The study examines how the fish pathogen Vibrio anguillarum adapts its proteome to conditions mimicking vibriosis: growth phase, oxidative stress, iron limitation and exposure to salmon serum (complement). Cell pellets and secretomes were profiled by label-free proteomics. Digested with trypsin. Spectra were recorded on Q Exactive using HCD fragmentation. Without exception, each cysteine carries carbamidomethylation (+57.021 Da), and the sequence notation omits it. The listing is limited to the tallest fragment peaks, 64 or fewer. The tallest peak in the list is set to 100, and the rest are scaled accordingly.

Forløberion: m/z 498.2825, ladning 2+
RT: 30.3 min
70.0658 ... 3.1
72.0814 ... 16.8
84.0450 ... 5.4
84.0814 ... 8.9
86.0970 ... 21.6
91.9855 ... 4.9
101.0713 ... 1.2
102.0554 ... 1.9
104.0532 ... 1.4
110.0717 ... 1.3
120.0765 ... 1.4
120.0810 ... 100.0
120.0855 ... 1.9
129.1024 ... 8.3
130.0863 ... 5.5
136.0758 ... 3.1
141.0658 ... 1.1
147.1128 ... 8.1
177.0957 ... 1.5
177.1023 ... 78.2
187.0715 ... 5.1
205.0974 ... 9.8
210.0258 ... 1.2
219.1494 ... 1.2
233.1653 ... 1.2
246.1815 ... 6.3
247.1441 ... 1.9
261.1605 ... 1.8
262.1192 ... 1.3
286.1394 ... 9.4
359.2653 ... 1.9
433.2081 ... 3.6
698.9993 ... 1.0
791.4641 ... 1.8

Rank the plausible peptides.
GFGEVFIVK
Estimated probability: 99%

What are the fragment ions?
147.1128 = y1, 246.1815 = y2, 359.2653 = y3, 791.4641 = y7, 205.0974 = b2, 262.1192 = b3, 129.1024 = y1-18, 130.0863 = y1-17, 177.1023 = a2, 187.0715 = int(GE), 219.1494 = int(VF-28), 233.1653 = int(FI-28), 247.1441 = int(VF), 261.1605 = int(FI), 286.1394 = int(GEV), 433.2081 = int(FGEV), 72.0814 = imm. V, 84.0450 = imm. E-18, 84.0814 = imm. K-17, 86.0970 = imm. L/I, 102.0554 = imm. E, 120.0810 = imm. F